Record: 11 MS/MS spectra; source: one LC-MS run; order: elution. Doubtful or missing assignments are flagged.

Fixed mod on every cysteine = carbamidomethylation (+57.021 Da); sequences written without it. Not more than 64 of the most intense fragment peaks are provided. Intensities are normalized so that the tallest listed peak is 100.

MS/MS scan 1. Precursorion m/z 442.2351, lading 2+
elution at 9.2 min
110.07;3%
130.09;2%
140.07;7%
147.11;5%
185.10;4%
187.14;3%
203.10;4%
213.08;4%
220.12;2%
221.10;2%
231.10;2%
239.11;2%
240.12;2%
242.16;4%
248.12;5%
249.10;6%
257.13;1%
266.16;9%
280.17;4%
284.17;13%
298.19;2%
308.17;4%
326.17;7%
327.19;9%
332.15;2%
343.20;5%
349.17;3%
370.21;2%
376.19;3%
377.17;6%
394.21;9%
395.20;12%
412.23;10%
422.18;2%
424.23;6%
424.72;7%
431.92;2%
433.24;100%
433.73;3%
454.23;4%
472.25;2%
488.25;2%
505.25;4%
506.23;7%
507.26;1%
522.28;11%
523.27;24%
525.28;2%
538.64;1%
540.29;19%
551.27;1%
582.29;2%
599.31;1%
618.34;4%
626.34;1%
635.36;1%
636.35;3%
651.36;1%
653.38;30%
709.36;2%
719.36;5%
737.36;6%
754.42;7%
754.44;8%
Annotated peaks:
  147.11 y1
  284.17 y2
  412.23 y3
  540.29 y4
  653.38 y5
  327.19 y5^2
  754.42 y6
  231.10 b2
  737.36 b6
  130.09 y1-NH3
  266.16 y2-H2O
  395.20 y3-NH3
  522.28 y4-H2O
  523.27 y4-NH3
  636.35 y5-NH3
  326.17 b3-H2O
  454.23 b4-H2O
  582.29 b5-H2O
  203.10 a2
  343.20 internal TLQ
  370.21 internal LQQ
  110.07 imm H
First choice: ETLQQHK
ID confidence: 95%
Chemical formula: C37H62N12O13 | Calculated monoisotopic mass: 882.4559 Da | Precursor neutral mass: 882.456 Da

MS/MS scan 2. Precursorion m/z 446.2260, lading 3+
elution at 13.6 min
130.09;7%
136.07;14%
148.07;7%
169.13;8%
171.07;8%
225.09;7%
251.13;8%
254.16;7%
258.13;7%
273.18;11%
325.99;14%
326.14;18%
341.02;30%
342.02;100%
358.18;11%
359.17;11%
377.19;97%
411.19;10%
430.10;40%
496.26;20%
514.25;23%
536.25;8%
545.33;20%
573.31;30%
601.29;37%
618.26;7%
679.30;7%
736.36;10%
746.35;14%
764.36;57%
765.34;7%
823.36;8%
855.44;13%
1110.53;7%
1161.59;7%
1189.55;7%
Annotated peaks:
  514.25 y4
  601.29 y5
  764.36 y6
  377.19 b3
  573.31 b5
  736.36 b6
  496.26 y4-H2O
  746.35 y6-H2O
  326.14 internal SHT
  136.07 imm Y
First choice: RGYPVYSHTEK
ID confidence: 90%
Chemical formula: C60H89N17O18 | Calculated monoisotopic mass: 1335.6571 Da | Precursor neutral mass: 1335.656 Da

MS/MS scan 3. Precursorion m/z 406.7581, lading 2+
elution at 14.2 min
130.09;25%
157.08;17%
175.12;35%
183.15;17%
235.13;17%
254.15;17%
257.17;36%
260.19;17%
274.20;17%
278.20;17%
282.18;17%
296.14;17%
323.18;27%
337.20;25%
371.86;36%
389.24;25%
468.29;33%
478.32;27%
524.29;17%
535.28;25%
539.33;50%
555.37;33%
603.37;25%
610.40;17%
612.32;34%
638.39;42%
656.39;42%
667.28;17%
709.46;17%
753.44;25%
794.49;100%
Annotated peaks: nothing assigned
First choice: not identified
Precursor neutral mass: 811.502 Da

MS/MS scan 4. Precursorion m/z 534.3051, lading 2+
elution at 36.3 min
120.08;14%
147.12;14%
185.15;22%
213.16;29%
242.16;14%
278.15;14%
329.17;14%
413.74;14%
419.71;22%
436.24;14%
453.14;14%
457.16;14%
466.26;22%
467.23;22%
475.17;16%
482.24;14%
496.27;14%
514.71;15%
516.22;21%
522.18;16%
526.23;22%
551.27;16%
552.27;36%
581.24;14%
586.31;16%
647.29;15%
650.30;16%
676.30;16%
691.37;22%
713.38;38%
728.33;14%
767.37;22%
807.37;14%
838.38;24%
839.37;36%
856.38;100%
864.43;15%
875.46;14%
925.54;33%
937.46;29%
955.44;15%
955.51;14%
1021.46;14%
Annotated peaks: nothing assigned
First choice: unknown
Precursor neutral mass: 1066.596 Da

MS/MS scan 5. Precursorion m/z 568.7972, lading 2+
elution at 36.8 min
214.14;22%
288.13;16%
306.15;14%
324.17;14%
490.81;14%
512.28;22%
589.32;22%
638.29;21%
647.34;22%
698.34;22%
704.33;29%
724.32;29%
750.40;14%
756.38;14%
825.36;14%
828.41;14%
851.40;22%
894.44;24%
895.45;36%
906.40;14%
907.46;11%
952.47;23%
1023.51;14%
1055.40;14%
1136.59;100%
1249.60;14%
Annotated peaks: nothing assigned
First choice: no reliable match
Precursor neutral mass: 1135.580 Da

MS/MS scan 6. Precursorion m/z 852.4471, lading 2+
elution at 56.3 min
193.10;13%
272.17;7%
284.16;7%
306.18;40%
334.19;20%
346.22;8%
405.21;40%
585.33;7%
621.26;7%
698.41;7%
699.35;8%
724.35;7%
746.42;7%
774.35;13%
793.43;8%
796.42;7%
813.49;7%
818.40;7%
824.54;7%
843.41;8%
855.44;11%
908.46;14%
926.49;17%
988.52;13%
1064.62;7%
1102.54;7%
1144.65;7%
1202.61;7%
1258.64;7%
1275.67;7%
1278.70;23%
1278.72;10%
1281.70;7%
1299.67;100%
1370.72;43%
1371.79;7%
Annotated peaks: nothing assigned
First choice: none found
Precursor neutral mass: 1702.880 Da

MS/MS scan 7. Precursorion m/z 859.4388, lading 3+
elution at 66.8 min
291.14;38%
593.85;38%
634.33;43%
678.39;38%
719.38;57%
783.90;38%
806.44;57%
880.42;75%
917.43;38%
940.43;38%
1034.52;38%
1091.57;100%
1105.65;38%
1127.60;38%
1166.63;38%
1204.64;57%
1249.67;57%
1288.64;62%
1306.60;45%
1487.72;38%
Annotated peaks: nothing assigned
First choice: not identified
Precursor neutral mass: 2575.295 Da

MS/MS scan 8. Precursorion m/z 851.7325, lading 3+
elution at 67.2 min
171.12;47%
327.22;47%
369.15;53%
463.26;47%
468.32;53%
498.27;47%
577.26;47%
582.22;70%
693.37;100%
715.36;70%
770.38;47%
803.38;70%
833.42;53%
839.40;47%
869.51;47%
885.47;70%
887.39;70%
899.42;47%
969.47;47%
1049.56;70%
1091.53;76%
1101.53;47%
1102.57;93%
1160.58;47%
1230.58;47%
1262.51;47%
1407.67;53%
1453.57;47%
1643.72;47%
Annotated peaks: nothing assigned
First choice: no confident match
Precursor neutral mass: 2552.176 Da

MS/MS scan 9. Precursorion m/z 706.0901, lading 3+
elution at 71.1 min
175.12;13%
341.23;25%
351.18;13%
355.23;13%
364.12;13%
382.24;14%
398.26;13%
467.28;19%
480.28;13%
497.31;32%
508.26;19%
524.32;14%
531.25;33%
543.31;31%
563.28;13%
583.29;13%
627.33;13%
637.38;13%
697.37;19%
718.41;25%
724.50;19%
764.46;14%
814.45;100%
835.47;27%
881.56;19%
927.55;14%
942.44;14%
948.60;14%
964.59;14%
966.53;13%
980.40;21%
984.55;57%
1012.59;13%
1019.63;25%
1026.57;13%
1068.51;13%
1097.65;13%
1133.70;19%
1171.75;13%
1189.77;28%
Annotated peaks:
  175.12 y1
  814.45 y8
  927.55 y9
  984.55 y10
  1097.65 y11
  497.31 b5
  948.60 b10
  1019.63 b11
  966.53 y10-H2O
  964.59 y20-H2O^2
  480.28 b5-NH3
  355.23 internal ALGI
First choice: IGNLVLLPGAALGIGLTPEAAR
ID confidence: 90%
Chemical formula: C96H166N26O27 | Calculated monoisotopic mass: 2115.2416 Da | Precursor neutral mass: 2115.248 Da

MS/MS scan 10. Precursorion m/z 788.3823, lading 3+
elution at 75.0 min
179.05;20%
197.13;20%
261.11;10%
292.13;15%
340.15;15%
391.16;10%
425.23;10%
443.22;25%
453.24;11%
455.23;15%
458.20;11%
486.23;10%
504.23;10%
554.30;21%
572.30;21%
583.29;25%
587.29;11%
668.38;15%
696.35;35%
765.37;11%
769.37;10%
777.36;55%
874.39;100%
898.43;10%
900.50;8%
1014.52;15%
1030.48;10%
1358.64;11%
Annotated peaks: nothing assigned
First choice: not identified
Precursor neutral mass: 2362.125 Da

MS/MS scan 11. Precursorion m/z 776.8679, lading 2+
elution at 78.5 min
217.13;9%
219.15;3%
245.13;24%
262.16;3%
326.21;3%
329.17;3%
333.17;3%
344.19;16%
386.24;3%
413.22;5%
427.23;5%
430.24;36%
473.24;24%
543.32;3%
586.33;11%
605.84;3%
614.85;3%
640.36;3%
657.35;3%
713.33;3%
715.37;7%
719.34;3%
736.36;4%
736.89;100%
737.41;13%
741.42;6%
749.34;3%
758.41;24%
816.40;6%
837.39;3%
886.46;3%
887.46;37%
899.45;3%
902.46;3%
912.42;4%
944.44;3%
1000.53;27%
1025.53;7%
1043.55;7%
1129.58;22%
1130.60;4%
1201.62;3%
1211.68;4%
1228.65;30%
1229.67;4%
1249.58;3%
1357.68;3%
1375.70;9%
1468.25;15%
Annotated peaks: nothing assigned
First choice: none found
Precursor neutral mass: 1551.721 Da

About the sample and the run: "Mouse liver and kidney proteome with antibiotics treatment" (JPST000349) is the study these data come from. The sample analysed here came from Mus musculus. Proteins were cut into peptides with trypsin. Spectrometer: TripleTOF 5600.